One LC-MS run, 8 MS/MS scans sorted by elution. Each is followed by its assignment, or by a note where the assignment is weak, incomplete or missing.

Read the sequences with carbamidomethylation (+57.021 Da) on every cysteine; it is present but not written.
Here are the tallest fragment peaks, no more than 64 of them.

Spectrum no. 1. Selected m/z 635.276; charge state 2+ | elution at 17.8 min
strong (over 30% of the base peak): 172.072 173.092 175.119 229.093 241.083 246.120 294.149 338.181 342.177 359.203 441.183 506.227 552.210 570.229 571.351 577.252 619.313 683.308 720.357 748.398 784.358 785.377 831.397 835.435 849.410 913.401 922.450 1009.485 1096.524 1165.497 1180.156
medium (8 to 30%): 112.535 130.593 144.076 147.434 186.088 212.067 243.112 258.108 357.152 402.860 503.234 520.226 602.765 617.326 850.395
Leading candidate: NGGQETIEM(+15.99)M(+15.99)K
Confidence: 99%
Modified residues: oxidation on M9 and oxidation on M10
Theoretical neutral mass: 1268.5377 Da
Share of listed intensity explained: 37%
Peak identities: {"a(2)": 144.076, "b(2)": 172.072, "b(3)-NH3": 212.067, "b(3)": 229.093, "y(2)": 294.149, "b(4)": 357.152, "y(3)": 441.183, "y(4)-CH4SO": 506.227, "y(4)": 570.229, "y(5)-CH4SO": 619.313, "y(5)": 683.308, "y(6)-CH4SO": 720.357, "y(6)": 784.358, "y(7)": 913.401}

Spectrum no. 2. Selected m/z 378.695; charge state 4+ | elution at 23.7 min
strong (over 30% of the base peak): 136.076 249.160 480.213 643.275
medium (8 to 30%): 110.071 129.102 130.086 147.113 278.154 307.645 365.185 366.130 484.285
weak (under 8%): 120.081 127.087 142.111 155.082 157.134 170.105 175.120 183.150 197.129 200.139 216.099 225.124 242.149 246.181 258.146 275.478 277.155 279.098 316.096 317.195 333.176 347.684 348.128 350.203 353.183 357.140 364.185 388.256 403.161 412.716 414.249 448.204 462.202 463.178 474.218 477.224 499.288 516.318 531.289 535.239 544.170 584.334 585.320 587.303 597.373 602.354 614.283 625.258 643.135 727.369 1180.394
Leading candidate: TKDELTPLHCAAR
Confidence: 90%
Modified residues: only the fixed ones
Theoretical neutral mass: 1510.7562 Da
Share of listed intensity explained: 11%
Peak identities: {"imm H": 110.071, "y(1)": 175.120, "y(7)+++": 275.478, "y(5)++": 307.645, "y(3)": 317.195, "y(6)++": 364.185, "y(7)++": 412.716, "b(4)": 474.218, "y(4)": 477.224, "b(5)": 587.303, "y(5)": 614.283, "y(6)": 727.369}

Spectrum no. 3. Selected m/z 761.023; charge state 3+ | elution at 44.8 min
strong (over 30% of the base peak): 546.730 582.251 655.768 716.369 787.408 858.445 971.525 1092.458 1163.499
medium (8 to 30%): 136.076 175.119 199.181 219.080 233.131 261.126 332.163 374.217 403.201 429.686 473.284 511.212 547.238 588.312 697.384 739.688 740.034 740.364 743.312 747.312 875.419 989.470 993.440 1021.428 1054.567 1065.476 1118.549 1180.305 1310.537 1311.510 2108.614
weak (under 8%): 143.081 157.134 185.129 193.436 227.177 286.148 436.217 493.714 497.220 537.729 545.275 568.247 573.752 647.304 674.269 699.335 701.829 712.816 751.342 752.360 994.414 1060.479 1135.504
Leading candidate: ADRDESSPYAAM(+15.99)LAAQDVAQR
Confidence: 99%
Modified residues: oxidation on M12
Theoretical neutral mass: 2280.0441 Da
Share of listed intensity explained: 75%
Peak identities: {"imm Y": 136.076, "int AA": 143.081, "int LA-CO": 157.134, "y(1)": 175.119, "int LA": 185.129, "int AM(+15.99)": 219.080, "int PY-CO": 233.131, "int PY": 261.126, "y(2)-NH3": 286.148, "int PYA": 332.163, "y(3)": 374.217, "int PYAA": 403.201, "b(8)++": 429.686, "y(4)": 473.284, "b(9)++": 511.212, "b(10)-H2O++": 537.729, "b(10)++": 546.730, "b(11)++": 582.251, "y(5)": 588.312, "b(12)++": 655.768, "b(6)": 674.269, "y(6)-NH3": 699.335, "y(6)": 716.369, "p-CH4SO+++": 739.688, "y(14)-NH3++": 752.360, "y(7)": 787.408, "y(8)": 858.445, "y(9)": 971.525, "b(9)": 1021.428, "y(10)-CH4SO": 1054.567, "b(10)": 1092.458, "y(10)": 1118.549, "a(11)": 1135.504, "b(11)": 1163.499, "b(12)": 1310.537}

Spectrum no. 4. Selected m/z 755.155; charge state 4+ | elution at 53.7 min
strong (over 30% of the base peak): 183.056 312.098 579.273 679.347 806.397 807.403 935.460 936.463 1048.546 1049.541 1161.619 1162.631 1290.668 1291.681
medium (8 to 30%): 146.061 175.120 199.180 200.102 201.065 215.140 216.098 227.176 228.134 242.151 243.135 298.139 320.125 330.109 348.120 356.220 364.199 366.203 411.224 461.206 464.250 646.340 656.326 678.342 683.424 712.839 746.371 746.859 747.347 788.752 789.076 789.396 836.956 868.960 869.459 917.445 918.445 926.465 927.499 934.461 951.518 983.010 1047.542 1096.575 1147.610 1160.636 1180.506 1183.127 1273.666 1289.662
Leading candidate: LLEAQVATGGIIDPTSHHHLPM(+15.99)PVAIQR
Confidence: 90%
Modified residues: oxidation on M22
Theoretical neutral mass: 3016.5917 Da
Share of listed intensity explained: 16%
Peak identities: {"y(1)": 175.120, "a(2)": 199.180, "b(2)": 227.176, "b(3)": 356.220, "y(8)++": 464.250, "y(6)": 683.424, "y(22)+++": 788.752, "y(15)-CH4SO++": 836.956, "y(15)++": 868.960, "y(15)++ M+1": 869.459, "y(16)-H2O++": 917.445, "y(16)++": 926.465, "y(8)": 927.499, "y(17)++": 983.010, "y(20)++": 1096.575, "y(10)-NH3": 1160.636}

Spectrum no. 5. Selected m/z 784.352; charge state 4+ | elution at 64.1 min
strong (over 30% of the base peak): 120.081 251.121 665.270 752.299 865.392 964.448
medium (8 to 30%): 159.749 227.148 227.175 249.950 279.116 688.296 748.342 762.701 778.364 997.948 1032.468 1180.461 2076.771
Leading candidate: MFFDAELSQM(+15.99)QTHVSDTSVVLSM(+15.99)DNNR
Confidence: 60%
Peak identities: {"imm F": 120.081, "a(2)": 251.121, "b(2)": 279.116, "y(5)": 665.270, "y(6)-CH4SO": 688.296, "y(6)": 752.299, "y(7)": 865.392, "y(8)": 964.448}

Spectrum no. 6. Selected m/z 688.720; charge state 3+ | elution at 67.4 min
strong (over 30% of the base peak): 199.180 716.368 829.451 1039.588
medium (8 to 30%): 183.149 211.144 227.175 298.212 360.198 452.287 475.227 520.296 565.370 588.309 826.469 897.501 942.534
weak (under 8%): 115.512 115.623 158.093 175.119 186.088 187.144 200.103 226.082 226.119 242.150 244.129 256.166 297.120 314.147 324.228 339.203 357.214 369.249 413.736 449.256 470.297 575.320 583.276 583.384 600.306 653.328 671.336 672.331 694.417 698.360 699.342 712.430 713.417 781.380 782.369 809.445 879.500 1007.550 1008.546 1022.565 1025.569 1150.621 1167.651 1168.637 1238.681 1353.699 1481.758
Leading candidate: IIAATIENAQPILQIDNAR
Confidence: 99%
Modified residues: none
Theoretical neutral mass: 2063.1375 Da
Share of listed intensity explained: 89%
Peak identities: {"y(1)-NH3": 158.093, "y(1)": 175.119, "int PI-CO": 183.149, "int NA": 186.088, "a(2)": 199.180, "int AQ": 200.103, "int PI": 211.144, "int QP": 226.119, "b(2)": 227.175, "int LQ": 242.150, "int AAT": 244.129, "int IAA": 256.166, "b(3)": 298.212, "int NAQ": 314.147, "int PIL": 324.228, "int QPI": 339.203, "int IAAT": 357.214, "y(3)": 360.198, "b(4)": 369.249, "b(5)-H2O": 452.287, "b(5)": 470.297, "y(4)": 475.227, "y(9)++": 520.296, "b(6)-H2O": 565.370, "y(10)-H2O++": 575.320, "b(6)": 583.384, "y(5)": 588.309, "b(7)-H2O": 694.417, "y(6)-H2O": 698.360, "y(6)-NH3": 699.342, "b(7)": 712.430, "y(6)": 716.368, "b(8)-NH3": 809.445, "b(8)": 826.469, "y(7)": 829.451, "b(9)-H2O": 879.500, "b(9)": 897.501, "y(8)": 942.534, "b(10)-H2O": 1007.550, "b(10)-NH3": 1008.546, "y(9)-NH3": 1022.565, "b(10)": 1025.569, "y(9)": 1039.588, "y(10)-NH3": 1150.621, "y(10)": 1167.651, "y(11)": 1238.681, "y(13)": 1481.758}

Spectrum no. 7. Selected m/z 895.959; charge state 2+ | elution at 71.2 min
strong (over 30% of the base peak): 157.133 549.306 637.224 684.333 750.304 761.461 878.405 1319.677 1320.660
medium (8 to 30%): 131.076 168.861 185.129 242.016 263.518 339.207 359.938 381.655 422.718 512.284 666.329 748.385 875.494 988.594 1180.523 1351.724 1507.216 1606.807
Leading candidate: ALTDAGCNLNPLQYIK
Confidence: 90%
Modified residues: only the fixed ones
Theoretical neutral mass: 1789.9033 Da
Share of listed intensity explained: 30%
Peak identities: {"a(2)": 157.133, "b(2)": 185.129, "int PLQ": 339.207, "y(6)": 761.461, "y(7)": 875.494, "y(8)": 988.594, "y(11)": 1319.677, "y(14)": 1606.807}

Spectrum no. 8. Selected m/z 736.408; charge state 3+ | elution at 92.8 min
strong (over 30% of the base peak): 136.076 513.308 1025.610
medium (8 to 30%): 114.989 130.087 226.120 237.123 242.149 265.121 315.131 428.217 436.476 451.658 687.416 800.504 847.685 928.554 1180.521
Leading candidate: AGADIIITYYTPQLLQWLK
Confidence: 90%
Modified residues: none
Theoretical neutral mass: 2206.2038 Da
Share of listed intensity explained: 74%
Peak identities: {"y(1)-NH3": 130.087, "imm Y": 136.076, "int PQ": 226.120, "int QL": 242.149, "b(4)": 315.131, "b(5)": 428.217, "y(8)++": 513.308, "y(5)": 687.416, "y(6)": 800.504, "y(7)": 928.554, "y(8)": 1025.610}

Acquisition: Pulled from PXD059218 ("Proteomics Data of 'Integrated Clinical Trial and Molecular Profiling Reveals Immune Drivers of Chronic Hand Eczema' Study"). Organism: Homo sapiens. This study profiled chronic hand eczema patients and ran a placebo-controlled trial of dupilumab over 16 weeks. Shotgun proteomics was done on lesional skin biopsies at baseline and week 16, and on serum from patients and healthy donors. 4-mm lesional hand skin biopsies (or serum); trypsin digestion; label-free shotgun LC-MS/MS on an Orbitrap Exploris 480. Proteolysis: trypsin. Tandem mass spectra were obtained on Orbitrap Exploris 480 by means of HCD fragmentation.